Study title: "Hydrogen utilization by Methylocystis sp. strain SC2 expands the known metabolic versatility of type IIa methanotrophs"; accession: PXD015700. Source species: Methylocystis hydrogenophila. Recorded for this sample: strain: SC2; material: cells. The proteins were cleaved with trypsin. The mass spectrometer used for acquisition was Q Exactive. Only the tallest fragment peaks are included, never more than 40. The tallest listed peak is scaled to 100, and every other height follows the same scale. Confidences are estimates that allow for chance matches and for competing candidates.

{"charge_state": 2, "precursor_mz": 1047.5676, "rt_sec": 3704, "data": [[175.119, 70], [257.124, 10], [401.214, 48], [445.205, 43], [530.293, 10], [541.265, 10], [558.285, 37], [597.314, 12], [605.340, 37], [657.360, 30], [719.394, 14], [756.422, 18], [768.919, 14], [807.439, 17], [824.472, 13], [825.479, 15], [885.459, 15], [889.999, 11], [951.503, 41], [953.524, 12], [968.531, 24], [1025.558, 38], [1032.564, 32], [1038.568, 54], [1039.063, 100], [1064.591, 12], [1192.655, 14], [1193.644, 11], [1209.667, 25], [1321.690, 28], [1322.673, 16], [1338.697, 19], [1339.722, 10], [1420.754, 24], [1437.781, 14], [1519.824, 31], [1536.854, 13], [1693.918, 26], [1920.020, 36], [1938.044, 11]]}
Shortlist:
1. STQQIVVEQIGSPIGRPER (99%)
Monoisotopic mass: 2093.1229 Da; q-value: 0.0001; Neutral mass: 2093.121 Da; Residues the ladder does not order: S1-T2, Q9-I10, G11-S12, P13-R16, P17-E18
Assignments: 175.119 is y1, 257.124 is internal-QQ, 401.214 is y3, 445.205 is b4, 530.293 is a5, 541.265 is b5-NH3, 558.285 is b5, 597.314 is y5-NH3, 605.340 is y11++, 657.360 is b6, 719.394 is y13++, 756.422 is b7, 768.919 is y14++, 807.439 is y7-NH3, 824.472 is y7, 825.479 is y15++, 885.459 is b8, 951.503 is y9-NH3, 953.524 is y17++, 968.531 is y9, 1038.568 is precursor-H2O++, 1039.063 is precursor-NH3++, 1064.591 is y10-NH3, 1192.655 is y11-NH3, 1209.667 is y11, 1321.690 is y12-NH3, 1338.697 is y12, 1420.754 is y13-NH3, 1437.781 is y13, 1519.824 is b15-H2O, 1536.854 is y14, 1693.918 is b16, 1920.020 is b18